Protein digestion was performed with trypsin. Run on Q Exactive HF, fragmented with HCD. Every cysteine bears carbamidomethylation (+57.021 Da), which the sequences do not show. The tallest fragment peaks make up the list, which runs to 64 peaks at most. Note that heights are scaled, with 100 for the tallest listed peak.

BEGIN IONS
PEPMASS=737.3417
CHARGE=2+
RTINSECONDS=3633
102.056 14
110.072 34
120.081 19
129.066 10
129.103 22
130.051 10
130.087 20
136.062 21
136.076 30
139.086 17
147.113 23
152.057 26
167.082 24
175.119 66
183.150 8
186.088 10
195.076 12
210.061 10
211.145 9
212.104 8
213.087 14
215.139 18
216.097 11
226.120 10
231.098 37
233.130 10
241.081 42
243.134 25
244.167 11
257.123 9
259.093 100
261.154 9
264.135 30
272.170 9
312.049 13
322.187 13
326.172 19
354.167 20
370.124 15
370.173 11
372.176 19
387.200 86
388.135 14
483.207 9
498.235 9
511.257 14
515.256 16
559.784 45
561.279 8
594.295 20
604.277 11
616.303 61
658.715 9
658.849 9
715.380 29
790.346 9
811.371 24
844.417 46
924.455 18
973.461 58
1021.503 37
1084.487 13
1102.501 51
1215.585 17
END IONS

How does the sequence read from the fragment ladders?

The precursor at m/z 737.3417, charge 2+, has a neutral mass of 1472.669 Da.

y ions: C-terminus first, starting mass water plus a proton (19.018):
y1 175.119: +156.101 = R
y3 387.200: +212.081 = a gap, perhaps D + P
y4 515.256: +128.056 = Q
y5 616.303: +101.047 = T
y6 715.380: +99.077 = V
y7 844.417: +129.037 = E
y8 973.461: +129.044 = E
y9 1102.501: +129.040 = E
y10 1215.585: +113.084 = L/I
Intact peptide (MH+) less the final y ion: 258.09 = tentatively E + E

Start at 1.007 (a proton) and follow the b series from the N-terminus:
b2 259.093: +258.086 = tentatively E + E
b3 372.176: +113.083 = L/I

These singly charged ions give only part of the sequence: [258.086 Da]LEEEVTQ[212.081 Da]R. L stands for leucine or isoleucine, which have the same mass.

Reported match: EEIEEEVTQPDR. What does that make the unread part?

EE weighs 258.085, for the gap of 258.086.
PD weighs 212.080, for the gap of 212.081.
Peptide mass: 1472.663 Da (calculated).

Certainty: 99%
Assignments:
259.093,b2
387.200,y3
175.119,y1
616.303,y5
973.461,y8
1102.501,y9
844.417,y7
241.081,b2-18
231.098,a2
715.380,y6
243.134,int EI
354.167,b3-18
372.176,b3
215.139,int EI-28
1215.585,y10
515.256,y4
370.124,int EEE-18
213.087,int PD
388.135,int EEE
102.056,a1
1084.487,y9-18
370.173,y3-17
226.120,int QP
498.235,y4-17
483.207,b4-18